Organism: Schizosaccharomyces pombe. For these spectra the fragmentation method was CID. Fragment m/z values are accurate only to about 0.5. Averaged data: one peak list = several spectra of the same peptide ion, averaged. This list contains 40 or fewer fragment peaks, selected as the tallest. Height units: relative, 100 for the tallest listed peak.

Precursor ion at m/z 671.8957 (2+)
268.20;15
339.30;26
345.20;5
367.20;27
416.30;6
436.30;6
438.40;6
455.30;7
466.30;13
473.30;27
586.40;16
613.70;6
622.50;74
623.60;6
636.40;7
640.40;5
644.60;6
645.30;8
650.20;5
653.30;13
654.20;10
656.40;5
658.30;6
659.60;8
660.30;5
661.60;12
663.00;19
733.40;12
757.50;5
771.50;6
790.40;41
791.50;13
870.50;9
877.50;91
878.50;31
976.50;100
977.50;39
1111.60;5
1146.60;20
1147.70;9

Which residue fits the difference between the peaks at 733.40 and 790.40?
Gap: 57.00 | Match: glycine (G) | Residue mass: 57.02

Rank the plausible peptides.
VPGIVSGFIGAIGR, 99%

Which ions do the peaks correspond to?
a4 = 339.30, y3 = 345.20, b4 = 367.20, y4 = 416.30, a5 = 438.40, y5-H2O = 455.30, b5 = 466.30, y5 = 473.30, y6 = 586.40, y13(2+) = 622.50, precursor-H2O(2+) = 663.00, y7 = 733.40, b8 = 757.50, y8 = 790.40, y8 13C = 791.50, b9 = 870.50, y9 = 877.50, y9 13C = 878.50, y10 = 976.50, y10 13C = 977.50, b12 = 1111.60, y12 = 1146.60, y12 13C = 1147.70